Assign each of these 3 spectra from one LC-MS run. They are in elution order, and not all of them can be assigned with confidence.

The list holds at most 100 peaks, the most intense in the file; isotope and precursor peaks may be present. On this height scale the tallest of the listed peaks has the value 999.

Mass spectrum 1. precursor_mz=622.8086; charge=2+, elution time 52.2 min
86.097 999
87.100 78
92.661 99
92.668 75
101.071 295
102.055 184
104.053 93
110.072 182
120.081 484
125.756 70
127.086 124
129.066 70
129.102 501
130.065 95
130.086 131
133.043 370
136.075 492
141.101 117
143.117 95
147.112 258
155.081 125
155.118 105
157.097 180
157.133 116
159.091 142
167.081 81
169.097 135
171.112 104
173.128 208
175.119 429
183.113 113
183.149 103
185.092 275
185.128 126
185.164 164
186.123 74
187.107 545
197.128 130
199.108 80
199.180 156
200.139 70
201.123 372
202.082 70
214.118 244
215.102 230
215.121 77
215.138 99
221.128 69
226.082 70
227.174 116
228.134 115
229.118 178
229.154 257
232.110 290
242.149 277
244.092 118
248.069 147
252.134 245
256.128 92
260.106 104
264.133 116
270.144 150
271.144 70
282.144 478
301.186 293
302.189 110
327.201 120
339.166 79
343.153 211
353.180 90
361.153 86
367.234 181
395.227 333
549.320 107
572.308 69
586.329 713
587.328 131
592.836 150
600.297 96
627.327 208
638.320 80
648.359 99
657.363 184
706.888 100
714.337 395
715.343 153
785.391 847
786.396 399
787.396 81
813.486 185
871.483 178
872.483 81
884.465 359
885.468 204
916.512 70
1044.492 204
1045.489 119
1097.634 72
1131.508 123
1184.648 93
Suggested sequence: TVC[Carbamidomethyl]KPGWDGPK - 0.40
Explained peaks: y1-H2O at 129.102, y1-NH3 at 130.086, imm C(cam) at 133.043, y1 at 147.112, imm W at 159.091, a2 at 173.128, b2-H2O at 183.113, b2 at 201.123, y3 at 301.186, y3 13C at 302.189, b3 at 361.153, y8 at 884.465, y8 13C at 885.468, y9 at 1044.492, y9 13C at 1045.489

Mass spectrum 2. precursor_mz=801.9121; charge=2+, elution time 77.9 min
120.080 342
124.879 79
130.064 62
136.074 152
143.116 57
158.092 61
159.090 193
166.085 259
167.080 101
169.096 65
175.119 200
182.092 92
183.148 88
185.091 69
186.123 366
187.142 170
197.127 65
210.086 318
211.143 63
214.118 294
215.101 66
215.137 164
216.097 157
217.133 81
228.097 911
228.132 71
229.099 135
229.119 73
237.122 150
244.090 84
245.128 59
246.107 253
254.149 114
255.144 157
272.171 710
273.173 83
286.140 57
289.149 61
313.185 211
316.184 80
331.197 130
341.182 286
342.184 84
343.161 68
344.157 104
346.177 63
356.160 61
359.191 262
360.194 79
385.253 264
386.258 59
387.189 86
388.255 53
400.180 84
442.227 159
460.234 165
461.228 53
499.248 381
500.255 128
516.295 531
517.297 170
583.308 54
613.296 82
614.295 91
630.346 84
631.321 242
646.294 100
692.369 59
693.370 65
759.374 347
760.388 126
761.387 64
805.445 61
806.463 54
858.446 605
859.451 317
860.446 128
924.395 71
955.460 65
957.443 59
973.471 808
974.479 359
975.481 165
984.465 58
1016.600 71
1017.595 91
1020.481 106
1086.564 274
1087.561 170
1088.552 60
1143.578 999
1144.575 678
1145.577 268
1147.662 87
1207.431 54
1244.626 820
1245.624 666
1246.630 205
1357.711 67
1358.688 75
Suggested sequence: [Carbamyl]-TTLTGLDVQDMLPR - 0.90
Matched intensity: 73%
Explained peaks: y1-NH3 at 158.092, y1 at 175.119, LP-CO internal at 183.148, TL-CO internal at 187.142, TL-H2O internal at 197.127, LP internal at 211.143, DV internal at 215.101, TL internal at 215.137, QD-CO internal at 216.097, b2-H2O at 228.097, VQ internal at 228.132, b2-H2O 13C at 229.099, LD internal at 229.119, QD internal at 244.090, ML internal at 245.128, b2 at 246.107, y2-NH3 at 255.144, y2 at 272.171, y2 13C at 273.173, GLD internal at 286.140, TLT internal at 316.184, a3 at 331.197, b3-H2O at 341.182, MLP internal at 342.184, DVQ internal at 343.161, b3 at 359.191, b3 13C at 360.194, y3 at 385.253, y3 13C at 386.258, TGLD internal at 387.189, b4-H2O at 442.227, b4 at 460.234, b5-H2O at 499.248, b5-H2O 13C at 500.255, y4 at 516.295, y4 13C at 517.297, y5-NH3 at 614.295, b6 at 630.346, y5 at 631.321, y6 at 759.374, y7 at 858.446, y7 13C at 859.451, b9-NH3 at 955.460, y8 at 973.471, y8 13C at 974.479, y8 13C2 at 975.481, y9 at 1086.564, y9 13C at 1087.561, y10 at 1143.578, y10 13C at 1144.575, y10 13C2 at 1145.577, y11 at 1244.626, y11 13C at 1245.624, y11 13C2 at 1246.630, y12 at 1357.711

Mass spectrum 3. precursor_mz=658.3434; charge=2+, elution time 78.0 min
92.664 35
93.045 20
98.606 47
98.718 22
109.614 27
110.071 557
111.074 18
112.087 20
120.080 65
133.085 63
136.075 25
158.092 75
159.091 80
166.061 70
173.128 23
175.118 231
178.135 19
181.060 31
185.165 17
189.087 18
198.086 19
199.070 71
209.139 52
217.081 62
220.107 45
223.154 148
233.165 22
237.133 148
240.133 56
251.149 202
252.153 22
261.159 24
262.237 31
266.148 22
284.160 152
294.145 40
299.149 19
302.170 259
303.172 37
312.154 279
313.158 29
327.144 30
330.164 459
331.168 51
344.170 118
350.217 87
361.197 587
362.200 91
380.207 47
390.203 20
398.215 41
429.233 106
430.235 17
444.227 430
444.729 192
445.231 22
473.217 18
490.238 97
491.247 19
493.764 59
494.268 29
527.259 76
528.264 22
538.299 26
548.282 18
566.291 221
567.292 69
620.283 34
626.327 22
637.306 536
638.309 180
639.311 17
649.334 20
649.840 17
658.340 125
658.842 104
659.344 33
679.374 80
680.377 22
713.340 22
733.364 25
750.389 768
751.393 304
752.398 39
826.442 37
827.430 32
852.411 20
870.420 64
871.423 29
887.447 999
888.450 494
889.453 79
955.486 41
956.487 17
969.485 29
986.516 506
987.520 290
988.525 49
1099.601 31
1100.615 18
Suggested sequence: [Formyl]-TSIVHLFEWR - 0.55 or TS[Formyl]IVHLFEWR - 0.20 or T[Formyl]SIVHLFEWR - 0.15
These differ only in where the modification sits.
Explained peaks (top candidate): imm H at 110.071, imm H 13C at 111.074, imm R-NH3 at 112.087, imm F at 120.080, y1-NH3 at 158.092, imm W at 159.091, y1 at 175.118, a2 at 189.087, b2-H2O at 199.070, VH-CO internal at 209.139, b2 at 217.081, HL-CO internal at 223.154, LF-CO internal at 233.165, VH internal at 237.133, HL internal at 251.149, HL internal 13C at 252.153, LF internal at 261.159, a3 at 302.170, a3 13C at 303.172, b3-H2O at 312.154, b3-H2O 13C at 313.158, b3 at 330.164, b3 13C at 331.168, y2-NH3 at 344.170, IVH internal at 350.217, y2 at 361.197, y2 13C at 362.200, LFE internal at 390.203, HLF internal at 398.215, b4 at 429.233, b4 13C at 430.235, y6++ at 444.227, y6++ 13C at 444.729, y6++ 13C2 at 445.231, y3-NH3 at 473.217, y3 at 490.238, y7++ at 493.764, y7++ 13C at 494.268, HLFE internal at 527.259, HLFE internal 13C at 528.264, a5 at 538.299, b5-H2O at 548.282, b5 at 566.291, b5 13C at 567.292, y4-NH3 at 620.283, y4 at 637.306, y4 13C at 638.309, y4 13C2 at 639.311, p-H2O++ at 649.334, p-H2O++ 13C at 649.840, p++ at 658.340, p++ 13C at 658.842, p++ 13C2 at 659.344, b6 at 679.374, b6 13C at 680.377, y5-NH3 at 733.364, y5 at 750.389, y5 13C at 751.393, y5 13C2 at 752.398, b7 at 826.442, y6-NH3 at 870.420, y6-NH3 13C at 871.423, y6 at 887.447, y6 13C at 888.450, y6 13C2 at 889.453, b8 at 955.486, b8 13C at 956.487, y7-NH3 at 969.485, y7 at 986.516, y7 13C at 987.520, y7 13C2 at 988.525, y8 at 1099.601

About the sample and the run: Origin (species): Homo sapiens. Saliva from people presenting with symptoms suggestive of tuberculosis was profiled by label-free shotgun proteomics to find candidate diagnostic protein biomarkers. Eleven confirmed TB cases were age-matched with eleven patients with other respiratory diseases, and pooled TB and non-TB samples were also run. Recorded for this sample: material: saliva. For digestion, trypsin was used. Instrument and fragmentation method: Q Exactive, HCD.